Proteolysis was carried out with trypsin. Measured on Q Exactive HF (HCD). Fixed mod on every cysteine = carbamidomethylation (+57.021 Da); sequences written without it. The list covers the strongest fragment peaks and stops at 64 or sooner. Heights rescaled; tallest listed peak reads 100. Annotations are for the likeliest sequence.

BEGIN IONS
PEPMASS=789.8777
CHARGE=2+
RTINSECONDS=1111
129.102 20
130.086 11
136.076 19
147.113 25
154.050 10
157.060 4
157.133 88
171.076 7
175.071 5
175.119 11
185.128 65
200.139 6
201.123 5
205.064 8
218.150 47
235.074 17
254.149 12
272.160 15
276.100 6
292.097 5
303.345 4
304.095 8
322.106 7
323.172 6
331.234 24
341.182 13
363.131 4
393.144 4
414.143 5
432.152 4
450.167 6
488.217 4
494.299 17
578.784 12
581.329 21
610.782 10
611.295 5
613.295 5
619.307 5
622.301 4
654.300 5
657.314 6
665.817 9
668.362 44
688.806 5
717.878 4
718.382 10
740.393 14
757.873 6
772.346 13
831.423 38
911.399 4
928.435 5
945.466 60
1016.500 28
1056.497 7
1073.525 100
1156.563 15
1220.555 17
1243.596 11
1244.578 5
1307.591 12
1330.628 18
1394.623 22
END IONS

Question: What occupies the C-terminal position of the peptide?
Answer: Lysine, i.e. K.

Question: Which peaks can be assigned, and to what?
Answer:
- 147.113: y1 +K
- 218.150: y2 +A
- 331.234: y3 +L
- 494.299: y4 +Y
- 581.329: y5 +S
- 668.362: y6 +S
- 831.423: y7 +Y
- 945.466: y8 +N
- 1016.500: y9 +A
- 1073.525: y10 +G
- 1220.555: y11 +M[+15.9949]
- 610.782: y11²⁺
- 1307.591: y12 +S
- 654.300: y12²⁺
- 1394.623: y13 +S
- 185.128: b2 +AL
- 272.160: b3 +S
- 911.399: b9
- 129.102: y1-H2O
- 130.086: y1-NH3
- 200.139: y2-H2O
- 201.123: y2-NH3
- 928.435: y8-NH3
- 1056.497: y10-NH3
- 1156.563: y11-CH4SO
- 578.784: y11-CH4SO²⁺
- 1243.596: y12-CH4SO
- 622.301: y12-CH4SO²⁺
- 1330.628: y13-CH4SO
- 688.806: y13-H2O²⁺
- 254.149: b3-H2O
- 341.182: b4-H2O
- 488.217: b5-H2O
- 157.133: a2
- 757.873: parent-CH4SO²⁺
- 157.060: int(SS-H2O)
- 175.071: int(SS)
- 205.064: int(M[+15.9949]G)
- 235.074: int(SM[+15.9949])
- 276.100: int(M[+15.9949]GA)
- 292.097: int(SM[+15.9949]G)
- 304.095: int(SSM[+15.9949]-H2O)
- 322.106: int(SSM[+15.9949])
- 363.131: int(SM[+15.9949]GA)
- 136.076: imm Y

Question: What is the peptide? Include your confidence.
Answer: ALSSM[+15.9949]GANYSSYLAK, 99%